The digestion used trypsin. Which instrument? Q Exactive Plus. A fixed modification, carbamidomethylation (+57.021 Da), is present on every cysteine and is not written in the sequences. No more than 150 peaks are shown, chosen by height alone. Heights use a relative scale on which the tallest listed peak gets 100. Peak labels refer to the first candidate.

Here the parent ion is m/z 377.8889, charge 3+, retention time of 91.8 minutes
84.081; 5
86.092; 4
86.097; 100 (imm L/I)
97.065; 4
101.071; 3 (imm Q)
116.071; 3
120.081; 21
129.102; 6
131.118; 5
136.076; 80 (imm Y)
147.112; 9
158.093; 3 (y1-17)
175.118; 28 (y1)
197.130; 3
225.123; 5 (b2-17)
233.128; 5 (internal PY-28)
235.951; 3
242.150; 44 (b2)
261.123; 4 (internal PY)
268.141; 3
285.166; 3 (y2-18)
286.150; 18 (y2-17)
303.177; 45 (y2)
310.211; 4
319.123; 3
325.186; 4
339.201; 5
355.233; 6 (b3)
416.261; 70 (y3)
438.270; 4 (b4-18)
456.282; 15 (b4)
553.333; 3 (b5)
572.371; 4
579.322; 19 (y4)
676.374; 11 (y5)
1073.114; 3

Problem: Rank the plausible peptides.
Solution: LQLTPYIQR
Assignment confidence: 99%
Next best: none in contention

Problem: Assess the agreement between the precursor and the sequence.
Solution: The theoretical m/z is 377.8889, which gives an error of +0.1 ppm.

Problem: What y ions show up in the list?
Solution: y1, y2, y3, y4 and y5.